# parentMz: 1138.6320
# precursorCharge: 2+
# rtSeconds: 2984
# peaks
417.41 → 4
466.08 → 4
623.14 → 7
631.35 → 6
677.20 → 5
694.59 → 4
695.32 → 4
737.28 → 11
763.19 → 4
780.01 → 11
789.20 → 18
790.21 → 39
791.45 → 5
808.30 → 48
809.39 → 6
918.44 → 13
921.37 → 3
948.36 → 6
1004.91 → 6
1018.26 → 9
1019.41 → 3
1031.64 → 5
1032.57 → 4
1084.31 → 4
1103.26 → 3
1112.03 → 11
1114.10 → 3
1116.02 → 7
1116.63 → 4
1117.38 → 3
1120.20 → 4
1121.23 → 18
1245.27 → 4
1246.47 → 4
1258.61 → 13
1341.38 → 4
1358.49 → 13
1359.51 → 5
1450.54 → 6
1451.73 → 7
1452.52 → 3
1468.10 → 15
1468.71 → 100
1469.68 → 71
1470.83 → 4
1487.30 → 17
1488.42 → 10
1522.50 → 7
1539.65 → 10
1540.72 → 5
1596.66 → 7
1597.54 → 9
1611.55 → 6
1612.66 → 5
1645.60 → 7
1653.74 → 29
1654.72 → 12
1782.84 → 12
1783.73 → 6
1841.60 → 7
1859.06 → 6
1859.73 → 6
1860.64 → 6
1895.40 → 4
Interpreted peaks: 631.35 y5, 789.20 y7, 918.44 y8, 1031.64 y9, 1258.61 y11, 1468.71 y13, 1539.65 y14, 1596.66 y15, 1653.74 y16, 1782.84 y17, 948.36 y18++, 1004.91 y19++, 623.14 b6, 737.28 b8, 808.30 b9, 1018.26 b11, 1358.49 b14, 1645.60 b17, 1859.73 b19, 1450.54 y13-H2O, 1451.73 y13-NH3, 790.21 b9-H2O, 466.08 a5, 809.39 b9 isotope, 1019.41 b11 isotope, 1359.51 b14 isotope, 1469.68 y13 isotope, 1540.72 y14 isotope, 1654.72 y16 isotope, 1783.73 y17 isotope, 1860.64 b19 isotope
Best match: GPLILEGGAPLLNLEGTTLNQR, probability 99%
Mods: none
Elemental formula: C100H170N28O32
Precursor error: -1.8 ppm
Share of listed intensity explained: 70%
Bonds covered: 13 of 21
Observed mass: 2275.249 Da

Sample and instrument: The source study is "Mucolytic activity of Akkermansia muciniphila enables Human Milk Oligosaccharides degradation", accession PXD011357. Species: Akkermansia muciniphila ATCC BAA-835. The study asks whether Akkermansia muciniphila can grow on human milk and degrade human milk oligosaccharides using its mucin-degrading enzymes. Label-free proteomics compared cells grown in basal medium with purified mucin (15 h) against cells grown with 10% human milk (48 h), with 4 biological replicates each and each gel lane cut into three slices. Cell pellets lysed in SDS/DTT buffer by sonication; 40 µg protein run on a Bis-Tris gel, each lane cut into 3 slices, in-gel trypsin digestion; nLC-MS/MS on LTQ-Orbitrap XL, MaxQuant label-free quantification. The sample: strain: Muc T (ATCC BAA-835); material: cells; genotype: wild type; medium: basal medium with 0.5% purified mucin; time: 15 h. The digestion used trypsin. Frag. method: CID. Expect fragment mass errors of up to 0.5 m/z.